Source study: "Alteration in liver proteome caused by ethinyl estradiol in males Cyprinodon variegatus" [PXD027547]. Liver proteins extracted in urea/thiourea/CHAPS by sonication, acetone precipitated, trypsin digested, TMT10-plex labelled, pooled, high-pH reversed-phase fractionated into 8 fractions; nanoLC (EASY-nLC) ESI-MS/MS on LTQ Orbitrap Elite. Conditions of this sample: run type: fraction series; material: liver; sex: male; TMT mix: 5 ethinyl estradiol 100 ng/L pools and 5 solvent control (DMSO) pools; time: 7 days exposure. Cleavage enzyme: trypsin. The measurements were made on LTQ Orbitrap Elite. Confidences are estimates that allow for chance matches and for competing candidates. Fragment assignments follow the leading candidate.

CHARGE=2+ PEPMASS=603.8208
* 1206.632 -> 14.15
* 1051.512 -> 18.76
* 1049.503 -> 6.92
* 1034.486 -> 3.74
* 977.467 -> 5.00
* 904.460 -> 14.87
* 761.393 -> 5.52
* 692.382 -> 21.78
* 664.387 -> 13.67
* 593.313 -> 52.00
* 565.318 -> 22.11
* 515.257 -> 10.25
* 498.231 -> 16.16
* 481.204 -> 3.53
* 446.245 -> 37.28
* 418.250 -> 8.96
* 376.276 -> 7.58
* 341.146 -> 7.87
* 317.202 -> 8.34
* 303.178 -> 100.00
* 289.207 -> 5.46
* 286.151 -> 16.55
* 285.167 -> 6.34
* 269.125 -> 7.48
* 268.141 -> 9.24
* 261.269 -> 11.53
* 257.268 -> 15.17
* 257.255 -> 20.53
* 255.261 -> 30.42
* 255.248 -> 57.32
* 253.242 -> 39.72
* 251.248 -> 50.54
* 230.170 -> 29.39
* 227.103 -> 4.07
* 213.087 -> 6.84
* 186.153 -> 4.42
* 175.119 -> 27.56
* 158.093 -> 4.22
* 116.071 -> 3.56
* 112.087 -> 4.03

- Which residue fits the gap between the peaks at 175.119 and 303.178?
  Between the peaks lies a gap of 128.059, matching glutamine (Q), for which the residue mass is 128.059.

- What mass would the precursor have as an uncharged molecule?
  Neutral mass = 2 × (m/z − 1.00728) = 1205.627 Da.

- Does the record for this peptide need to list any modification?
  Yes. The peptide carries the following: a TMT 6/10/11-plex tag on the N-terminus.

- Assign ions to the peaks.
  imm(R-NH3) at 112.09, y1-NH3 at 158.09, y1 at 175.12, internal PD at 213.09, cleaved tag at 230.17, y2-H2O at 285.17, y2-NH3 at 286.15, a1 at 289.21, y2 at 303.18, b1 at 317.20, internal PDQ at 341.15, a2 at 418.25, b2 at 446.25, y4-NH3 at 498.23, y4 at 515.26, a3 at 565.32, b3 at 593.31, a4 at 664.39, b4 at 692.38, y6 at 761.39, b6 at 904.46, precursor at 1206.63

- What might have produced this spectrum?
  [+229.1629]-SEFVPDQR
Chance of being right: 99%
Runners-up: none close